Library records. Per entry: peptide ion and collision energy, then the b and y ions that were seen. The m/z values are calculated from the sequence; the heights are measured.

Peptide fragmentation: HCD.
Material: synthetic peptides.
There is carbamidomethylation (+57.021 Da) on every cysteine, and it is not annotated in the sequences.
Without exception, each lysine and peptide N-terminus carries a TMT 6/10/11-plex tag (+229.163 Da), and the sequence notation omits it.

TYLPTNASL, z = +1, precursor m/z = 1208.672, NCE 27
<peaks>
- 331.218:6 = b1+
- 494.281:23 = b2+
- 602.314:23 = y6+
- 607.365:100 = b3+
- 704.418:2 = b4+
- 715.398:6 = y7+
- 805.466:7 = b5+
- 878.462:2 = y8+
- 919.509:14 = b6+
- 990.546:21 = b7+
- 1077.578:13 = b8+
</peaks>

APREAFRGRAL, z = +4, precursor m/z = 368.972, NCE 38
<peaks>
- 132.102:10 = y1+
- 203.139:6 = y2+
- 277.684:22 = b3++
- 286.685:4 = y5++
- 301.207:100 = b1+
- 342.206:28 = b4++
- 353.208:9 = b7+++
- 359.240:2 = y3+
- 360.219:3 = y6++
- 372.215:6 = b8+++
- 377.724:25 = b5++
- 391.560:9 = y10+++
- 395.738:20 = y7++
- 416.262:30 = y4+
- 424.249:2 = b9+++
- 447.928:2 = b10+++
- 451.258:15 = b6++
- 460.259:28 = y8++
- 557.820:13 = b8++
</peaks>

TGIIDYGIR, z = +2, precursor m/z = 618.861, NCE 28
<peaks>
- 175.119:11 = y1+
- 331.218:4 = b1+
- 345.224:2 = y3+
- 388.239:1 = b2+
- 501.323:5 = b3+
- 508.288:100 = y4+
- 614.407:5 = b4+
- 623.315:2 = y5+
- 729.434:88 = b5+
- 736.399:2 = y6+
- 892.498:3 = b6+
- 906.504:6 = y8+
- 949.519:9 = b7+
- 1062.603:4 = b8+
</peaks>

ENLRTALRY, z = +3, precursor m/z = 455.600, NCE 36
<peaks>
- 182.081:16 = y1+
- 338.182:7 = y2+
- 359.213:32 = b1+
- 371.724:22 = b4++
- 390.230:4 = y6++
- 451.266:18 = y3+
- 457.766:46 = b6++
- 473.256:100 = b2+
- 503.793:15 = y8++
- 514.309:34 = b7++
- 522.303:59 = y4+
- 586.340:37 = b3+
- 623.351:71 = y5+
</peaks>

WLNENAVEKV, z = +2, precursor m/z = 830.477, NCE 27
<peaks>
- 416.250:54 = b1+
- 475.344:43 = y2+
- 529.334:43 = b2+
- 604.387:30 = y3+
- 643.377:17 = b3+
- 703.455:16 = y4+
- 771.938:100 = b9++
- 772.419:84 = b4+
- 774.492:17 = y5+
- 886.462:18 = b5+
- 888.535:35 = y6+
- 957.499:16 = b6+
- 1017.578:11 = y7+
- 1056.568:18 = b7+
- 1131.621:38 = y8+
- 1185.610:29 = b8+
- 1244.705:43 = y9+
</peaks>

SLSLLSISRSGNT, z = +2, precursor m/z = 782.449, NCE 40
<peaks>
- 120.066:2 = y1+
- 234.108:4 = y2+
- 317.202:100 = b1+
- 378.162:3 = y4+
- 430.286:49 = b2+
- 517.318:85 = b3+
- 524.293:2 = y10++
- 534.263:6 = y5+
- 593.871:12 = b9++
- 621.295:10 = y6+
- 630.402:78 = b4+
- 637.388:4 = b10++
- 665.898:3 = b11++
- 722.920:14 = b12++
- 734.379:7 = y7+
- 743.486:52 = b5+
- 821.411:18 = y8+
- 830.518:48 = b6+
- 934.495:16 = y9+
- 943.603:5 = b7+
- 1030.635:7 = b8+
- 1047.579:10 = y10+
- 1134.611:19 = y11+
- 1247.695:12 = y12+
</peaks>

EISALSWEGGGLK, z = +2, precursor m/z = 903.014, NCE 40
<peaks>
- 359.213:100 = b1+
- 376.276:44 = y1+
- 472.297:37 = b2+
- 489.360:10 = y2+
- 546.381:13 = y3+
- 559.329:59 = b3+
- 603.403:14 = y4+
- 630.366:56 = b4+
- 660.424:37 = y5+
- 743.450:29 = b5+
- 789.467:16 = y6+
- 830.482:19 = b6+
- 975.546:9 = y7+
- 1016.561:2 = b7+
- 1062.578:12 = y8+
- 1145.604:4 = b8+
- 1175.662:4 = y9+
- 1202.625:1 = b9+
- 1246.699:2 = y10+
- 1259.647:1 = b10+
- 1316.668:2 = b11+
- 1333.731:3 = y11+
- 1446.815:1 = y12+
</peaks>

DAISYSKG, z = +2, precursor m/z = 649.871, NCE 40
<peaks>
- 345.197:100 = b1+
- 416.234:80 = b2+
- 520.329:27 = y3+
- 529.318:58 = b3+
- 616.350:37 = b4+
- 683.393:37 = y4+
- 770.425:64 = y5+
- 779.414:26 = b5+
- 883.509:27 = y6+
- 954.546:34 = y7+
</peaks>